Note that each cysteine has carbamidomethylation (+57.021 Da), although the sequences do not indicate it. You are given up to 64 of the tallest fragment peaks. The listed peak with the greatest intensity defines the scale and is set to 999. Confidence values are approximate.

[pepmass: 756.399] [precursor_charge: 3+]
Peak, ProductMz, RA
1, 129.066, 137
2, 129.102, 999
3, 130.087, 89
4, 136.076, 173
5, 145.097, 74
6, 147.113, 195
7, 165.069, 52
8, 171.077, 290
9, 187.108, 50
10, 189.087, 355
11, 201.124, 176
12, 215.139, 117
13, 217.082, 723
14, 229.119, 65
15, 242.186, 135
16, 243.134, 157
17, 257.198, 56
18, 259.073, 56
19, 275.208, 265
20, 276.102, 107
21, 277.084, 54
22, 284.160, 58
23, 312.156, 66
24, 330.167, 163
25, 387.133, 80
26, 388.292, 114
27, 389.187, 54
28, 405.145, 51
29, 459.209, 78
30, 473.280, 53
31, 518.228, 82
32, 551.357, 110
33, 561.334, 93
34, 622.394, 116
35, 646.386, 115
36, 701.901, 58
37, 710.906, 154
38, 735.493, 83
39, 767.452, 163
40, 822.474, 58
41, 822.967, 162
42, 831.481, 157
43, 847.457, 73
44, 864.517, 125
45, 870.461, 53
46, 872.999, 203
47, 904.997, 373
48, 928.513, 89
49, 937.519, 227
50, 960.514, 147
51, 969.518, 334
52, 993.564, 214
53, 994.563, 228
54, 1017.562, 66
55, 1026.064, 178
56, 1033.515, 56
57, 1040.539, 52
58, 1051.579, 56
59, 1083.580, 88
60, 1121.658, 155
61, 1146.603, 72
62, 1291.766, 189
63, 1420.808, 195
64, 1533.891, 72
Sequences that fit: {"TDLEM(+15.99)QIEGLKEELAYLKK": 0.99}
Modifications: oxidation on M5
Formula: C100H167N23O34S
Share of listed intensity explained: 87%
Cleavages seen: 16 of 18
Order not fixed by the main ion series: G9-L10, E13-L14
Interpreted peaks:
y(1)-18	129.102
y(1)-17	130.087
Y immonium	136.076
y(1)	147.113
a(2)	189.087
internal DL-28	201.124
internal LE-28	215.139
b(2)	217.082
internal DL	229.119
internal LK	242.186
internal LE	243.134
y(2)-18	257.198
internal EM(+15.99)-18	259.073
y(2)	275.208
internal M(+15.99)Q	276.102
internal EM(+15.99)	277.084
b(3)-18	312.156
b(3)	330.167
internal EM(+15.99)Q-18	387.133
y(3)	388.292
internal M(+15.99)QI	389.187
internal EM(+15.99)Q	405.145
b(4)	459.209
internal LEM(+15.99)Q	518.228
y(4)	551.357
y(9)(2+)	561.334
y(5)	622.394
y(11)(2+)	646.386
y(12)-18(2+)	701.901
y(12)(2+)	710.906
y(13)(2+)	767.452
y(14)-18(2+)	822.474
y(14)-17(2+)	822.967
y(14)(2+)	831.481
y(7)	864.517
y(15)-64(2+)	872.999
y(15)(2+)	904.997
y(16)-64(2+)	937.519
y(16)-18(2+)	960.514
y(16)(2+)	969.518
y(8)	993.564
y(8) 13C	994.563
y(17)(2+)	1026.064
y(18)-64(2+)	1051.579
y(18)(2+)	1083.580
y(9)	1121.658
y(11)	1291.766
y(12)	1420.808
y(13)	1533.891

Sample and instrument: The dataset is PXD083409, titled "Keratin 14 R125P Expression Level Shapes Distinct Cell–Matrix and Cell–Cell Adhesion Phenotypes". The sample was obtained from Homo sapiens. Experimental condition: material: integrin adhesion complexes from keratinocytes; time: 72 h culture; extract: DTBP-crosslinked integrin adhesion complex isolation, in-gel trypsin digestion. The enzyme used for digestion was trypsin. Mass spectrometer: Q Exactive HF.